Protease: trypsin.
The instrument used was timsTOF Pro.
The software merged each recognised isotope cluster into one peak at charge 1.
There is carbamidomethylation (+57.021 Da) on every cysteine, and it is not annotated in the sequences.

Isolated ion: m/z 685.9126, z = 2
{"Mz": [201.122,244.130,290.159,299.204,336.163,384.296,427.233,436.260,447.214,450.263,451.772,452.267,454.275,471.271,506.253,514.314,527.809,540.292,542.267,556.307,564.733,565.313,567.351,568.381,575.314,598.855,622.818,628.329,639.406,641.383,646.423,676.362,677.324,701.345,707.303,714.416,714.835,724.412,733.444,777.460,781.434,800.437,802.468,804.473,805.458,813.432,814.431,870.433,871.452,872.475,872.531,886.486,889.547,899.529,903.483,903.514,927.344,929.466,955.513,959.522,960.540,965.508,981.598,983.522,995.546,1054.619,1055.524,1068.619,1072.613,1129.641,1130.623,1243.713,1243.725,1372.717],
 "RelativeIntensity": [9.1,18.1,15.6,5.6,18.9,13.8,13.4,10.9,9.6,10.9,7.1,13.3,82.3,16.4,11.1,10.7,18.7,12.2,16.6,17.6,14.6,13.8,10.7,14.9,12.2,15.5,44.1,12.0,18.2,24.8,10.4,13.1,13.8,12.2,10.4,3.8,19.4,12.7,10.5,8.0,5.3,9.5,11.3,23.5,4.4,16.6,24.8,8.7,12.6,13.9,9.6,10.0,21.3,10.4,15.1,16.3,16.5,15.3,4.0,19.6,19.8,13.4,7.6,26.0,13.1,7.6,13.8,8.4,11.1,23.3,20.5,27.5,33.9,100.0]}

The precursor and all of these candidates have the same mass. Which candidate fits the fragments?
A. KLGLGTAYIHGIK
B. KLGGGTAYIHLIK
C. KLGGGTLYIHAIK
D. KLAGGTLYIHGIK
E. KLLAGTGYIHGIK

Result: A, KLGLGTAYIHGIK. b and y ions matched in the spectrum: 11 for A, 5 for B, 7 for C, 8 for D and 8 for E.

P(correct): 99%
Interpreted peaks: {"454.275": "y4", "567.351": "y5", "959.522": "y9", "1072.613": "y10", "1129.641": "y11", "565.313": "y11++", "299.204": "b3", "641.383": "b7", "804.473": "b8", "1054.619": "b10", "527.809": "b10++", "556.307": "b11++", "471.271": "y9-H2O++", "899.529": "b9-H2O", "450.263": "b9-H2O++"}